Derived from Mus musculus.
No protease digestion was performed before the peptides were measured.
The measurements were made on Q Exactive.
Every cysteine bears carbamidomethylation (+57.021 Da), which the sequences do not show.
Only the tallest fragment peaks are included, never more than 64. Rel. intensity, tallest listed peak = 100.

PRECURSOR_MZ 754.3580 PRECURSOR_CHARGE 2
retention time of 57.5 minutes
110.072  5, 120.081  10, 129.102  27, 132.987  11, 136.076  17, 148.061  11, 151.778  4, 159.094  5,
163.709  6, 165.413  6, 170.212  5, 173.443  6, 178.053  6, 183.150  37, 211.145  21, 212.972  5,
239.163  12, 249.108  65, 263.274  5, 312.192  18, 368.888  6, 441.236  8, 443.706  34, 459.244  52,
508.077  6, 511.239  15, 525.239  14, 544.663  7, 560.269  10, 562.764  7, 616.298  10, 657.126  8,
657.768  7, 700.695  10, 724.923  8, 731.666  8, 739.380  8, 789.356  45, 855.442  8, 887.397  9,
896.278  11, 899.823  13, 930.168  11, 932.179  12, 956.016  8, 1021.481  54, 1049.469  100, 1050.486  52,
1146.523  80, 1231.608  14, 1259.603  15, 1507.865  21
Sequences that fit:
1. PDRQYEPYPITE, confident, 99%
Mods: none | Chemical formula: C68H98N16O23 | Theoretical neutral mass: 1506.6991 Da | Backbone bonds with an ion: 6 of 11 | Taxon: Mus musculus
Peak identities: 136.076 is immonium Y, 148.061 is y1, 183.150 is internal-PI-28, 211.145 is internal-PI, 249.108 is y2, 312.192 is internal-PIT, 441.236 is y4-18, 443.706 is b7(2+), 459.244 is y4, 525.239 is b8(2+), 789.356 is b6, 1021.481 is a8, 1049.469 is b8, 1146.523 is b9, 1231.608 is a10, 1259.603 is b10